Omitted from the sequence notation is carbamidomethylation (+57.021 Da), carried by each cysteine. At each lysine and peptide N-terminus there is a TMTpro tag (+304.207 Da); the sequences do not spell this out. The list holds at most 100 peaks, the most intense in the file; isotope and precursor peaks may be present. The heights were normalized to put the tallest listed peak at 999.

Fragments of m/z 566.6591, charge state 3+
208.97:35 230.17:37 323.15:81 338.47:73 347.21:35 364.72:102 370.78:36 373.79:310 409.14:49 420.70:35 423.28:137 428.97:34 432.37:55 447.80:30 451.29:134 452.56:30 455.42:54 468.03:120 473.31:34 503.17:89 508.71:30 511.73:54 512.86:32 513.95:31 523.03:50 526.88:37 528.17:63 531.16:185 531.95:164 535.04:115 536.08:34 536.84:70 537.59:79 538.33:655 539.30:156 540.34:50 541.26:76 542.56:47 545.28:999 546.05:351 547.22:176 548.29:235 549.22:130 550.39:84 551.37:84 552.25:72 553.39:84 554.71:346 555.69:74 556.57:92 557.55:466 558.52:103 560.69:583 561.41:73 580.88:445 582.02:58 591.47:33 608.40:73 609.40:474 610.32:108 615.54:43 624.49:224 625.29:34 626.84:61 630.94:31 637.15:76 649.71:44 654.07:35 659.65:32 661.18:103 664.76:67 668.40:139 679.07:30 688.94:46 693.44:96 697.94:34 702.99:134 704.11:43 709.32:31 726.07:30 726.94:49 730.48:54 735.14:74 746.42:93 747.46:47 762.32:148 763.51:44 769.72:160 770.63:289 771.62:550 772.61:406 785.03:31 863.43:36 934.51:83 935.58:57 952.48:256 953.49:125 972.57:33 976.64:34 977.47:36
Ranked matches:
1. TSTVSTAHASK, probability 99%
Formula: C60[13C]14H126N16[15N]4O24; Precursor error: -3.0 ppm; Explained intensity: 40%; Bond coverage: 5 of 10; Protein match: Ral GTPase-activating protein subunit beta (RALGAPB, Q86X10); Protein positions: 398-408; Observed mass: 1696.955 Da
Ion assignments: b8^2 (545.28), y2 (538.33), precursor-18^3 (560.69), y3 (609.40), b9^2 (580.88), y4^2 (373.79), b7 (952.48), b10^2 (624.49), y2+i (539.30), y1 (451.29), b7+i (953.49), b7-18^2 (468.03), y3+i (610.32), b4 (693.44), y4 (746.42), y7^2 (503.17), b7-18 (934.51), b7-18+i (935.58), y4+i (747.46)

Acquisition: The origin of the sample is Homo sapiens. The sample: strain: HEK293A; material: cells; extract: streptavidin pulldown of biotinylated proteins; multiplexed conditions: Galphaq(Q209L)-TurboID, Galphaq(wild type)-TurboID, TurboID-CaaX control. The protease here was trypsin. Fragmentation by CID; spectra measured on Orbitrap Fusion. Fragment m/z values are accurate only to about 0.5.